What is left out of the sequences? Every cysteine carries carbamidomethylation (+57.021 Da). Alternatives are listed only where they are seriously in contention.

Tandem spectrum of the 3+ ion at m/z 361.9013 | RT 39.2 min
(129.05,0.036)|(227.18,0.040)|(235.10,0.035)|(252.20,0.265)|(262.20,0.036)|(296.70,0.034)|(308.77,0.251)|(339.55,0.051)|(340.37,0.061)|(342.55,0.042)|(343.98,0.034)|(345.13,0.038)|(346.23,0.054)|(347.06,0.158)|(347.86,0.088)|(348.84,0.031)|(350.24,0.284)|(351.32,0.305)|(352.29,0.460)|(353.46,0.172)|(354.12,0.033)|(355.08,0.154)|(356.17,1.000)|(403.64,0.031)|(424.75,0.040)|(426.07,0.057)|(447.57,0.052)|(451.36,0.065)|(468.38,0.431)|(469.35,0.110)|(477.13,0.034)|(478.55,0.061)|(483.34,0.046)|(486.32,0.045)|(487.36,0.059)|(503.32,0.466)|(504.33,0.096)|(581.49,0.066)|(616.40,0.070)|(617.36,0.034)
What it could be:
  QLLILSQIR (prob. 0.95)
Theoretical neutral mass: 1082.6812 Da
Intensity explained: 53%
From protein: Leucine-rich repeat flightless-interacting protein 2 (Lrrfip2, A0A1L1SQW1)
Residues: 259-267
Order taken from the database: Q1-I4, S6-R9
Marked peaks: y4 2+ 252.20; y5 2+ 308.77; precursor-H2O 3+ 356.17; b4-NH3 451.36; b4 468.38; b4 13C 469.35; y4-NH3 486.32; y4 503.32; y4 13C 504.33; b5 581.49; y5 616.40; y5 13C 617.36

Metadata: Material from Mus musculus was analysed. Protein digestion was performed with trypsin. The measurements used Orbitrap Fusion ETD as the mass spectrometer and CID for fragmentation. Low-resolution MS/MS; allow 0.5 m/z on fragment masses.